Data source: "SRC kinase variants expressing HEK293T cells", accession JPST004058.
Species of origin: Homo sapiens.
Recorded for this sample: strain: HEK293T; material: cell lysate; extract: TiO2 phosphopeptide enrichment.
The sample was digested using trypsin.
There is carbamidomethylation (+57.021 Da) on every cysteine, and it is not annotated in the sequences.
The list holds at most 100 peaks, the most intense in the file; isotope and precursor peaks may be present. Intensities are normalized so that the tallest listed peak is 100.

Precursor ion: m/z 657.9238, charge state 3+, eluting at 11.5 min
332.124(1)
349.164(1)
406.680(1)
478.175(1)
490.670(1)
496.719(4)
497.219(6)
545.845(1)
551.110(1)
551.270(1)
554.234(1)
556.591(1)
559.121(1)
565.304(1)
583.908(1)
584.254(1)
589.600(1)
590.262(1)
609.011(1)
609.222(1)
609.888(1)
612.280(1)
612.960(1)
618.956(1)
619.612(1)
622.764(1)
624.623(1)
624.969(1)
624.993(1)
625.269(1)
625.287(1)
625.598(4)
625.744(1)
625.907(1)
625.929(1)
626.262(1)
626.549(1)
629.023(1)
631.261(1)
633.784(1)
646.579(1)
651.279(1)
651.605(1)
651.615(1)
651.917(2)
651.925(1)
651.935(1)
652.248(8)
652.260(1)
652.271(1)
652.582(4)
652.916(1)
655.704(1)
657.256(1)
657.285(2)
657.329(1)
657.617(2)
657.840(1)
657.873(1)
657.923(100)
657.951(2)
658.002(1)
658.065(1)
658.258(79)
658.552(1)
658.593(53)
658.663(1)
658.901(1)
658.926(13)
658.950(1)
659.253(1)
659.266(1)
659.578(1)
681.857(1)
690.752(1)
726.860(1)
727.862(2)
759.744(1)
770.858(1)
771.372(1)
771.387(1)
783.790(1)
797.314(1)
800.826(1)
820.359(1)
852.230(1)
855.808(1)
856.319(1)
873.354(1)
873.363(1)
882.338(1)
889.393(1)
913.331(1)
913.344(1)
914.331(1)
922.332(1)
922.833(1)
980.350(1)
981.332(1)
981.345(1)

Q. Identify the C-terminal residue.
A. K, that is, lysine.

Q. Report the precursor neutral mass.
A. The expression (m/z − 1.00728) × 3 evaluates to 1970.750 Da.

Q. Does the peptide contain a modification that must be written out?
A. Yes (phosphorylation on Y2 and phosphorylation on Y3).

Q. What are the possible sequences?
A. KY(ph)Y(ph)LHDDREGEGSDK 0.99

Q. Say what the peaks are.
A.
490.670 → b6^2
496.719 → y9^2
554.234 → y10^2
622.764 → y11^2
625.269 → parent-98^3
651.917 → parent-18^3
652.248 → parent-17^3
652.582 → parent-17^3 iso1
652.916 → parent-17^3 iso2
657.923 → parent^3
690.752 → b9^2
783.790 → b11^2
800.826 → y13^2
855.808 → b13^2
913.331 → b14^2
922.332 → y14^2
922.833 → y14^2 iso1
980.350 → b6
981.345 → b6 iso1